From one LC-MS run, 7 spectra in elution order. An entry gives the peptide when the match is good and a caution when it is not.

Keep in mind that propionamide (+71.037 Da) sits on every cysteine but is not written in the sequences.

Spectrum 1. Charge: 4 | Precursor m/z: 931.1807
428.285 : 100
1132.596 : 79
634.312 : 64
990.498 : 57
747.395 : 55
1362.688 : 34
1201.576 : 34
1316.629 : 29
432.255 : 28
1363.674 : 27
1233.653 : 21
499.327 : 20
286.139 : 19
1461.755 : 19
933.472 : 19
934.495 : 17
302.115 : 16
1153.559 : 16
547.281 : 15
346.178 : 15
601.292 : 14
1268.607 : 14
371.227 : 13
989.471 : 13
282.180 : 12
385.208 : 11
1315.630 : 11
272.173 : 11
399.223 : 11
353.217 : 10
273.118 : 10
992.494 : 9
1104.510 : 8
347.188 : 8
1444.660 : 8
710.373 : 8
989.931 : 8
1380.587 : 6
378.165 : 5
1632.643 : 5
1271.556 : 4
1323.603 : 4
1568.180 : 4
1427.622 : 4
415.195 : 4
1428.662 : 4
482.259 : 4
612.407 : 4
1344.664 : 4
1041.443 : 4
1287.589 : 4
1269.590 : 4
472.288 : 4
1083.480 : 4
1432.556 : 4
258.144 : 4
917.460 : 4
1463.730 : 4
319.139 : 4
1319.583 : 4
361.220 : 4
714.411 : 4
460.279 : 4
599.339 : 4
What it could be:
- M(+15.99)VVGGAQAGDAGTYHCTAAEWIQDPDGSWAQIAEK isolated at M+1 (prob. 55%)
- anything else (prob. 45%)
Peak labels:
428.285 : 100 "n/a"
1132.596 : 79 "n/a"
634.312 : 64 "n/a"
990.498 : 57 "n/a"
747.395 : 55 "n/a"
1362.688 : 34 "n/a"
1201.576 : 34 "y11+"
1316.629 : 29 "y12+"
432.255 : 28 "n/a"
1363.674 : 27 "n/a"
1233.653 : 21 "n/a"
499.327 : 20 "n/a"
286.139 : 19 "n/a"
1461.755 : 19 "n/a"
933.472 : 19 "n/a"
934.495 : 17 "n/a"
302.115 : 16 "n/a"
1153.559 : 16 "n/a"
547.281 : 15 "n/a"
346.178 : 15 "b3+"
601.292 : 14 "y11++"
1268.607 : 14 "n/a"
371.227 : 13 "n/a"
989.471 : 13 "n/a"
282.180 : 12 "b3-CH4SO+"
385.208 : 11 "n/a"
1315.630 : 11 "n/a"
272.173 : 11 "n/a"
399.223 : 11 "n/a"
353.217 : 10 "n/a"
273.118 : 10 "n/a"
992.494 : 9 "n/a"
1104.510 : 8 "y10+"
347.188 : 8 "y3+"
1444.660 : 8 "y13+"
710.373 : 8 "n/a"
989.931 : 8 "n/a"
1380.587 : 6 "n/a"
378.165 : 5 "n/a"
1632.643 : 5 "n/a"
1271.556 : 4 "n/a"
1323.603 : 4 "n/a"
1568.180 : 4 "n/a"
1427.622 : 4 "y13-NH3+"
415.195 : 4 "n/a"
1428.662 : 4 "n/a"
482.259 : 4 "n/a"
612.407 : 4 "n/a"
1344.664 : 4 "n/a"
1041.443 : 4 "n/a"
1287.589 : 4 "n/a"
1269.590 : 4 "n/a"
472.288 : 4 "n/a"
1083.480 : 4 "n/a"
1432.556 : 4 "n/a"
258.144 : 4 "y2-H2O+"
917.460 : 4 "n/a"
1463.730 : 4 "n/a"
319.139 : 4 "n/a"
1319.583 : 4 "n/a"
361.220 : 4 "n/a"
714.411 : 4 "n/a"
460.279 : 4 "y4+"
599.339 : 4 "n/a"

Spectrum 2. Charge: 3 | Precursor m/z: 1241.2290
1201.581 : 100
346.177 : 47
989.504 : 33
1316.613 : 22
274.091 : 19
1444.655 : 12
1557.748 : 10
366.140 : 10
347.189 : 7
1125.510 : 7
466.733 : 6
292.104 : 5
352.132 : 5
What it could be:
- M(+15.99)VVGGAQAGDAGTYHCTAAEWIQDPDGSWAQIAEK isolated at M+1 (prob. 55%)
- anything else (prob. 45%)
Peak labels:
1201.581 : 100 "y11+"
346.177 : 47 "b3+"
989.504 : 33 "y9+"
1316.613 : 22 "y12+"
274.091 : 19 "n/a"
1444.655 : 12 "y13+"
1557.748 : 10 "y14+"
366.140 : 10 "n/a"
347.189 : 7 "y3+"
1125.510 : 7 "n/a"
466.733 : 6 "n/a"
292.104 : 5 "n/a"
352.132 : 5 "n/a"

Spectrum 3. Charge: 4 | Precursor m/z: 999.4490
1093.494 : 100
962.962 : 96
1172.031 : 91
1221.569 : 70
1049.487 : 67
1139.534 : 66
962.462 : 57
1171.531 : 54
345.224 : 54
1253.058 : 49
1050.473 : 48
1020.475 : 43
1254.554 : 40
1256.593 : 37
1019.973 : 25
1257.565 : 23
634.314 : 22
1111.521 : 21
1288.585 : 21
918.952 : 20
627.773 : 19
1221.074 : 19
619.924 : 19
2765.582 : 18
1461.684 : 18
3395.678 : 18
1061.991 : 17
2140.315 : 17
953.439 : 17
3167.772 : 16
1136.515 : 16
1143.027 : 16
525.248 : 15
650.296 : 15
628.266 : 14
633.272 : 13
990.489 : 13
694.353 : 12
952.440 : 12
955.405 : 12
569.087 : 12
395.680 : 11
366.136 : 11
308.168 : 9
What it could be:
- LSGNMFSTGSGNTYAYGVM(+15.99)DSGYRPNLSPEEAYDLGR isolated at M+2 (prob. 85%)
- anything else (prob. 15%)
PTMs: oxidation on M19
Calculated mass: 3991.7629 Da
Matched intensity: 75%
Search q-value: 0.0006
Source protein: Proteasome subunit beta type-8 (PSMB8, P28062)
Protein's organism: Homo sapiens
Peak labels:
1093.494 : 100 "y19++"
962.962 : 96 "y17++ 13C"
1172.031 : 91 "y21++ 13C"
1221.569 : 70 "y22-CH4SO++ 13C"
1049.487 : 67 "y9+"
1139.534 : 66 "y21-CH4SO++"
962.462 : 57 "y17++"
1171.531 : 54 "y21++"
345.224 : 54 "y3+"
1253.058 : 49 "y22++"
1050.473 : 48 "n/a"
1020.475 : 43 "y18++ 13C"
1254.554 : 40 "b13+"
1256.593 : 37 "y23-CH4SO++"
1019.973 : 25 "y18++"
1257.565 : 23 "n/a"
634.314 : 22 "n/a"
1111.521 : 21 "n/a"
1288.585 : 21 "y23++"
918.952 : 20 "y16++"
627.773 : 19 "n/a"
1221.074 : 19 "y22-CH4SO++"
619.924 : 19 "n/a"
2765.582 : 18 "n/a"
1461.684 : 18 "n/a"
3395.678 : 18 "n/a"
1061.991 : 17 "n/a"
2140.315 : 17 "n/a"
953.439 : 17 "y8+ 13C"
3167.772 : 16 "n/a"
1136.515 : 16 "y10+"
1143.027 : 16 "y20++"
525.248 : 15 "y9++"
650.296 : 15 "b6+"
628.266 : 14 "n/a"
633.272 : 13 "b6-NH3+"
990.489 : 13 "n/a"
694.353 : 12 "y6+"
952.440 : 12 "y8+"
955.405 : 12 "n/a"
569.087 : 12 "n/a"
395.680 : 11 "n/a"
366.136 : 11 "n/a"
308.168 : 9 "n/a"

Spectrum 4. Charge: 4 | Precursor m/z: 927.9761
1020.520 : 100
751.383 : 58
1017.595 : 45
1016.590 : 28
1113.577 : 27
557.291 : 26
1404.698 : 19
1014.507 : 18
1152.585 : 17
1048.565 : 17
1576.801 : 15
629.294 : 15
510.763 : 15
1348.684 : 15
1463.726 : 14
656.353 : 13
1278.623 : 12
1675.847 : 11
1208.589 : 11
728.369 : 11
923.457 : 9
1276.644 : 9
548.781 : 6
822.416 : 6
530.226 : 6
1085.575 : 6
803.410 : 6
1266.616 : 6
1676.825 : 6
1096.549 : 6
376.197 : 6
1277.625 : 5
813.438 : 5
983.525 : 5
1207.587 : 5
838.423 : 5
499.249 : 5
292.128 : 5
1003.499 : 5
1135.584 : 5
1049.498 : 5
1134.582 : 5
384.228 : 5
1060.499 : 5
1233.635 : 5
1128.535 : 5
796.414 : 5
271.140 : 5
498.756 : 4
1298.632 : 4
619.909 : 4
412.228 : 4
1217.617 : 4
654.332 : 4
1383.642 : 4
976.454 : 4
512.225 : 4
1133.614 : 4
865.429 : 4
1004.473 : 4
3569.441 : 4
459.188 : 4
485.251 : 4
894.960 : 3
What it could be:
- RPSAPFRSN(+0.98)VYQPTEMAVVLNGGTIPTAPPSHTGR isolated at M+2 (prob. 90%)
PTMs: deamidation on N9
Calculated mass: 3705.8686 Da
Matched intensity: 61%
Source protein: G-protein coupled receptor family C group 5 member B (GPRC5B, Q9NZH0)
Protein's organism: Homo sapiens
Peak labels:
1020.520 : 100 "y10+"
751.383 : 58 "y7+"
1017.595 : 45 "n/a"
1016.590 : 28 "n/a"
1113.577 : 27 "b10+"
557.291 : 26 "b10++"
1404.698 : 19 "b12+"
1014.507 : 18 "b9+"
1152.585 : 17 "n/a"
1048.565 : 17 "n/a"
1576.801 : 15 "n/a"
629.294 : 15 "int. PTEMAV"
510.763 : 15 "y10++"
1348.684 : 15 "y14+"
1463.726 : 14 "n/a"
656.353 : 13 "b6+"
1278.623 : 12 "b24-H2O++"
1675.847 : 11 "n/a"
1208.589 : 11 "b22++"
728.369 : 11 "n/a"
923.457 : 9 "y9+"
1276.644 : 9 "b11+"
548.781 : 6 "b10-NH3++"
822.416 : 6 "y8+"
530.226 : 6 "int. PTEMA"
1085.575 : 6 "a10+"
803.410 : 6 "n/a"
1266.616 : 6 "n/a"
1676.825 : 6 "n/a"
1096.549 : 6 "b10-NH3+"
376.197 : 6 "y7++"
1277.625 : 5 "n/a"
813.438 : 5 "n/a"
983.525 : 5 "n/a"
1207.587 : 5 "y24-NH3++"
838.423 : 5 "n/a"
499.249 : 5 "b9-NH3++"
292.128 : 5 "int. YQ"
1003.499 : 5 "y10-NH3+"
1135.584 : 5 "n/a"
1049.498 : 5 "n/a"
1134.582 : 5 "n/a"
384.228 : 5 "n/a"
1060.499 : 5 "n/a"
1233.635 : 5 "n/a"
1128.535 : 5 "n/a"
796.414 : 5 "n/a"
271.140 : 5 "n/a"
498.756 : 4 "b9-H2O++"
1298.632 : 4 "n/a"
619.909 : 4 "n/a"
412.228 : 4 "b4+"
1217.617 : 4 "y12-NH3+"
654.332 : 4 "y6+"
1383.642 : 4 "n/a"
976.454 : 4 "n/a"
512.225 : 4 "n/a"
1133.614 : 4 "y11+"
865.429 : 4 "y25+++"
1004.473 : 4 "n/a"
3569.441 : 4 "n/a"
459.188 : 4 "int. PTEM"
485.251 : 4 "n/a"
894.960 : 3 "n/a"

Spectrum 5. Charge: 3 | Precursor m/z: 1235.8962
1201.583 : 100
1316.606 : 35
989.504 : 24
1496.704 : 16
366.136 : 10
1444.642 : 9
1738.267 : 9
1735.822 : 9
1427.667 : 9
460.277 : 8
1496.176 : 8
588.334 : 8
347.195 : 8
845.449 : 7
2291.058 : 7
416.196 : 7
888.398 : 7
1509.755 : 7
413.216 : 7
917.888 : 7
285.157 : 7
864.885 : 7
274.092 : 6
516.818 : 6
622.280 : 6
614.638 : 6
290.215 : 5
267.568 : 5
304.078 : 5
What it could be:
- MVVGGAQAGDAGTYHCTAAEWIQDPDGSWAQIAEK isolated at M+1 (prob. 85%)
- anything else (prob. 15%)
PTMs: only the fixed ones
Calculated mass: 3703.6671 Da
Matched intensity: 58%
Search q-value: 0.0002
Source protein: Immunoglobulin superfamily member 8 (IGSF8, Q969P0)
Protein's organism: Homo sapiens
Peak labels:
1201.583 : 100 "y11+"
1316.606 : 35 "y12+"
989.504 : 24 "y9+"
1496.704 : 16 "n/a"
366.136 : 10 "n/a"
1444.642 : 9 "n/a"
1738.267 : 9 "n/a"
1735.822 : 9 "n/a"
1427.667 : 9 "n/a"
460.277 : 8 "y4+"
1496.176 : 8 "y27++"
588.334 : 8 "y5+"
347.195 : 8 "y3+"
845.449 : 7 "y7+"
2291.058 : 7 "n/a"
416.196 : 7 "n/a"
888.398 : 7 "n/a"
1509.755 : 7 "n/a"
413.216 : 7 "n/a"
917.888 : 7 "n/a"
285.157 : 7 "int. VGGA"
864.885 : 7 "n/a"
274.092 : 6 "n/a"
516.818 : 6 "n/a"
622.280 : 6 "n/a"
614.638 : 6 "n/a"
290.215 : 5 "n/a"
267.568 : 5 "n/a"
304.078 : 5 "n/a"

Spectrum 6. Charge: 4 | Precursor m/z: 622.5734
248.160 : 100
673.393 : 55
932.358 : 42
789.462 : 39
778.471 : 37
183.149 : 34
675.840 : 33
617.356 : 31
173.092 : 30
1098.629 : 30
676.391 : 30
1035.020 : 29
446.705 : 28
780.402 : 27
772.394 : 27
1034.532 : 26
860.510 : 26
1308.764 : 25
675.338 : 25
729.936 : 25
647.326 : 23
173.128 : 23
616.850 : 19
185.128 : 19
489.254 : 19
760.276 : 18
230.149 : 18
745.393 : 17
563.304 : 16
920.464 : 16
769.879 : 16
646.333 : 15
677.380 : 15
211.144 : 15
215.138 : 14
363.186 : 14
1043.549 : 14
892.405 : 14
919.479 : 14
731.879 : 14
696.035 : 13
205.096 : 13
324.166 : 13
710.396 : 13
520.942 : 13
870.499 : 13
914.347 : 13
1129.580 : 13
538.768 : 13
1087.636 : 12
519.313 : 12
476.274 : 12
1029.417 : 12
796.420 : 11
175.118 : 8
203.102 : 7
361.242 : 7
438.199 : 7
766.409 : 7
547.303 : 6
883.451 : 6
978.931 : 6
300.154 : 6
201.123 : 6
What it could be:
- TATESFASDPILYRPVAVALDTK, carrying a sodium ion in place of a proton (+21.982 Da) at an undetermined site (prob. 40%)
- anything else (prob. 60%)
Peak labels:
248.160 : 100 "y2+"
673.393 : 55 "y12++"
932.358 : 42 "b9+"
789.462 : 39 "n/a"
778.471 : 37 "y14++"
183.149 : 34 "n/a"
675.840 : 33 "n/a"
617.356 : 31 "n/a"
173.092 : 30 "b2+"
1098.629 : 30 "n/a"
676.391 : 30 "n/a"
1035.020 : 29 "n/a"
446.705 : 28 "n/a"
780.402 : 27 "n/a"
772.394 : 27 "y21+++"
1034.532 : 26 "n/a"
860.510 : 26 "n/a"
1308.764 : 25 "n/a"
675.338 : 25 "n/a"
729.936 : 25 "y13++"
647.326 : 23 "n/a"
173.128 : 23 "n/a"
616.850 : 19 "y11++"
185.128 : 19 "n/a"
489.254 : 19 "n/a"
760.276 : 18 "n/a"
230.149 : 18 "y2-H2O+"
745.393 : 17 "n/a"
563.304 : 16 "n/a"
920.464 : 16 "n/a"
769.879 : 16 "n/a"
646.333 : 15 "n/a"
677.380 : 15 "n/a"
211.144 : 15 "n/a"
215.138 : 14 "n/a"
363.186 : 14 "y3+"
1043.549 : 14 "n/a"
892.405 : 14 "n/a"
919.479 : 14 "n/a"
731.879 : 14 "n/a"
696.035 : 13 "n/a"
205.096 : 13 "n/a"
324.166 : 13 "n/a"
710.396 : 13 "n/a"
520.942 : 13 "n/a"
870.499 : 13 "y16-H2O++"
914.347 : 13 "b9-H2O+"
1129.580 : 13 "n/a"
538.768 : 13 "n/a"
1087.636 : 12 "n/a"
519.313 : 12 "y14+++"
476.274 : 12 "y4+"
1029.417 : 12 "b10+"
796.420 : 11 "n/a"
175.118 : 8 "n/a"
203.102 : 7 "n/a"
361.242 : 7 "n/a"
438.199 : 7 "n/a"
766.409 : 7 "n/a"
547.303 : 6 "y5+"
883.451 : 6 "n/a"
978.931 : 6 "n/a"
300.154 : 6 "int. ALD"
201.123 : 6 "n/a"

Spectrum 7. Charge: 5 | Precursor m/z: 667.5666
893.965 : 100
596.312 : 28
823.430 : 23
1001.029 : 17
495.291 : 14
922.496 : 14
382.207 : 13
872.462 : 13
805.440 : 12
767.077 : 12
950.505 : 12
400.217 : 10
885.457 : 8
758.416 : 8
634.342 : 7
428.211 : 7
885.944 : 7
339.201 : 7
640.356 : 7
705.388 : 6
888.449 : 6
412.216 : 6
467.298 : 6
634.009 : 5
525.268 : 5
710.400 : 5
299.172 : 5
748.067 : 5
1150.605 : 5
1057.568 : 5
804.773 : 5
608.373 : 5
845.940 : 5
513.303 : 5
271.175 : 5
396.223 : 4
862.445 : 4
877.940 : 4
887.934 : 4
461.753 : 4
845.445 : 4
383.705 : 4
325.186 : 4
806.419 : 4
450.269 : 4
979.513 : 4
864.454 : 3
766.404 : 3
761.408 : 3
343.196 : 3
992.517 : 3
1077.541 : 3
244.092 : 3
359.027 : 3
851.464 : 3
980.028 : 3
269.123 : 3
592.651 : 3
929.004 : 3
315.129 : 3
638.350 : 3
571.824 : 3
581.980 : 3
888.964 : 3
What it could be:
- IAGDAPLQGVLGGALTIPCHVHYLRPPPSR(+0.98)R (prob. 50%)
- IAGDAPLQGVLGGALTIPCHVHYLRPPPSRR(+0.98) (prob. 25%)
- anything else (prob. 25%)
Peak labels under the best match:
893.965 : 100 "y14++"
596.312 : 28 "y14+++"
823.430 : 23 "b9+"
1001.029 : 17 "y16++"
495.291 : 14 "int. PLQGV"
922.496 : 14 "b10+"
382.207 : 13 "n/a"
872.462 : 13 "n/a"
805.440 : 12 "n/a"
767.077 : 12 "y20+++"
950.505 : 12 "y15++"
400.217 : 10 "a5+"
885.457 : 8 "y14-NH3++"
758.416 : 8 "y12++"
634.342 : 7 "y15+++ 13C"
428.211 : 7 "b5+"
885.944 : 7 "n/a"
339.201 : 7 "int. PLQ"
640.356 : 7 "y10++"
705.388 : 6 "y17+++"
888.449 : 6 "n/a"
412.216 : 6 "n/a"
467.298 : 6 "n/a"
634.009 : 5 "y15+++"
525.268 : 5 "b6+"
710.400 : 5 "y6+"
299.172 : 5 "int. LQG"
748.067 : 5 "y19+++"
1150.605 : 5 "n/a"
1057.568 : 5 "y17++"
804.773 : 5 "y21+++"
608.373 : 5 "int. PLQGVL"
845.940 : 5 "y13++ 13C"
513.303 : 5 "n/a"
271.175 : 5 "n/a"
396.223 : 4 "int. PLQG"
862.445 : 4 "n/a"
877.940 : 4 "n/a"
887.934 : 4 "n/a"
461.753 : 4 "n/a"
845.445 : 4 "y13++"
383.705 : 4 "n/a"
325.186 : 4 "n/a"
806.419 : 4 "n/a"
450.269 : 4 "n/a"
979.513 : 4 "n/a"
864.454 : 3 "n/a"
766.404 : 3 "b8+"
761.408 : 3 "n/a"
343.196 : 3 "int. GALT"
992.517 : 3 "y16-NH3++"
1077.541 : 3 "n/a"
244.092 : 3 "int. AGD"
359.027 : 3 "n/a"
851.464 : 3 "n/a"
980.028 : 3 "n/a"
269.123 : 3 "n/a"
592.651 : 3 "n/a"
929.004 : 3 "n/a"
315.129 : 3 "int. AGDA"
638.350 : 3 "b7+"
571.824 : 3 "y9++"
581.980 : 3 "n/a"
888.964 : 3 "n/a"

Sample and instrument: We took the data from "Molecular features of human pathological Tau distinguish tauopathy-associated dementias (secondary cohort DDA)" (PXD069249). Species: Homo sapiens. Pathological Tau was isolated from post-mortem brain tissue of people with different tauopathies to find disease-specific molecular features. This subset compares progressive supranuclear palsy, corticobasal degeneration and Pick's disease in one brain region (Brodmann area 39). Brain homogenised, sarkosyl-insoluble fraction isolated, FASP digestion with trypsin, C18 desalting; nanoLC (120 min gradient, C18) on Q Exactive, label-free DDA with HCD. Sample details: material: brain tissue, Brodmann area 39; extract: sarkosyl-insoluble fraction; clinical group: progressive supranuclear palsy. Cleavage enzyme: trypsin. The instrument in this experiment was Q Exactive HF; ions were fragmented by HCD.